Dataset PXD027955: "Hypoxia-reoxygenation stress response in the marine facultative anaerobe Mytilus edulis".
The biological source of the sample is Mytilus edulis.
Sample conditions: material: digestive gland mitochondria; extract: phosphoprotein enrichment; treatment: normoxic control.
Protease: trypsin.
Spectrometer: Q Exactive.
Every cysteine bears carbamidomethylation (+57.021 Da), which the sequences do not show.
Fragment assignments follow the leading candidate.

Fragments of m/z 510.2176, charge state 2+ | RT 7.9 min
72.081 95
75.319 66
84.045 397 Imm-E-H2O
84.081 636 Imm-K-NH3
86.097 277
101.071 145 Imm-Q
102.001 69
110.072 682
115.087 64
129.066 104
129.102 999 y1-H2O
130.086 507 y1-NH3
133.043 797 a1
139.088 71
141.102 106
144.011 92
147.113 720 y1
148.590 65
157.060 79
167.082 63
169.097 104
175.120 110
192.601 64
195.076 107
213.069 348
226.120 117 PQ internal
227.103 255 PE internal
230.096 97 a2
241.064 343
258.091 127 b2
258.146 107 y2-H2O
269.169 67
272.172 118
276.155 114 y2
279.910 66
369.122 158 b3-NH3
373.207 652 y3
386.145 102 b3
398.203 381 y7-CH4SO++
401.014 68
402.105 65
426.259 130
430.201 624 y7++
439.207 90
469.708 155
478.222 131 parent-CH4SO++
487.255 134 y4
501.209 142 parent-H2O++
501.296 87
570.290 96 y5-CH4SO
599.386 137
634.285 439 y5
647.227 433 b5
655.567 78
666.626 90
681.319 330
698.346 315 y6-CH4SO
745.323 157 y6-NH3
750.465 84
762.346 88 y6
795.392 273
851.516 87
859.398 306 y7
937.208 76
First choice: CPQM[Oxidation]NPEK
Probability correct: 0.99
Modifications: oxidation on M4
Explained intensity: 65%
Protein's organism: Mytilus edulis